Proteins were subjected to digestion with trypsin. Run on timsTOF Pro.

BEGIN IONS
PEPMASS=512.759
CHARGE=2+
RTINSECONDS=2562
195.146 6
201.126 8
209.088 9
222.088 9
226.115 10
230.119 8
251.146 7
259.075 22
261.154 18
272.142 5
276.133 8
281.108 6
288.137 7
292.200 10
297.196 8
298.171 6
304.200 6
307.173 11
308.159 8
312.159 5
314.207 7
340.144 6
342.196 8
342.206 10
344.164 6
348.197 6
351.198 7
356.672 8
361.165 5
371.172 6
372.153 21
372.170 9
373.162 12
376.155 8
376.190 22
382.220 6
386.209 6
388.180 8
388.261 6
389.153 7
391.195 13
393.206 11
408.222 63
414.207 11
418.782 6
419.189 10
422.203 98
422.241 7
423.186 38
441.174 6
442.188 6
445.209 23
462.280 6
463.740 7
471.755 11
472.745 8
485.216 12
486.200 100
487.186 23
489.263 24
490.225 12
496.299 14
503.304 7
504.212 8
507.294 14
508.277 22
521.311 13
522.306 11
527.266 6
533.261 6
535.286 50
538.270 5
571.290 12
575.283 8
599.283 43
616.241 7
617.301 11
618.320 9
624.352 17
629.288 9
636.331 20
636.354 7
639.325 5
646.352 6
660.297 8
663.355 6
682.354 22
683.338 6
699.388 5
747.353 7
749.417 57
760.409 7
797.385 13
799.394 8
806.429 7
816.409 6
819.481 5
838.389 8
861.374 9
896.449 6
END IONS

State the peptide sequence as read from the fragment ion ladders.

Precursor m/z = 512.759, charge = 2+, neutral mass = 1023.503 Da.

Start at 19.018 (water plus a proton) and follow the y series from the C-terminus:
y2 261.154: +242.136 = a gap that fits E + L/I, or K + N (order open)
y3 408.222: +147.068 = F
y4 521.311: +113.089 = L/I
y5 636.331: +115.020 = D
y6 749.417: +113.086 = L/I
y7 896.449: +147.032 = M(+15.99)
Gap between the last y ion and the whole peptide (MH+): 128.06 = Q

b ladder, starting at 1.007 for a proton, read from the N-terminus:
b? 504.212: +503.205 = an unread stretch
b? 617.301: +113.089 = L/I
Gap between the last b ion and the whole peptide (MH+, less water): 389.20 = an unread stretch

From these steps alone: QM[+15.9949]LDLF{242.136}. Mass does not tell L from I, so L stands for either.

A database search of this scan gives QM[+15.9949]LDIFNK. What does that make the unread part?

NK weighs 242.138, for the gap of 242.136.
Whole peptide: calculated 1023.506 Da, measured 1023.503.

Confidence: secure
Annotated peaks: b4-H2O (486.200) | y3 (408.222) | y6 (749.417) | b5-H2O (599.283) | b4-NH3 (487.186) | b2-NH3 (259.075) | b3-NH3 (372.153) | y5 (636.331) | y2 (261.154) | y3-NH3 (391.195) | y4 (521.311) | int DIFN (490.225) | b5 (617.301) | b7-NH3 (861.374) | y5-H2O (618.320) | int M[+15.9949]LD (376.155) | b4 (504.212) | b3-H2O (371.172) | y7 (896.449)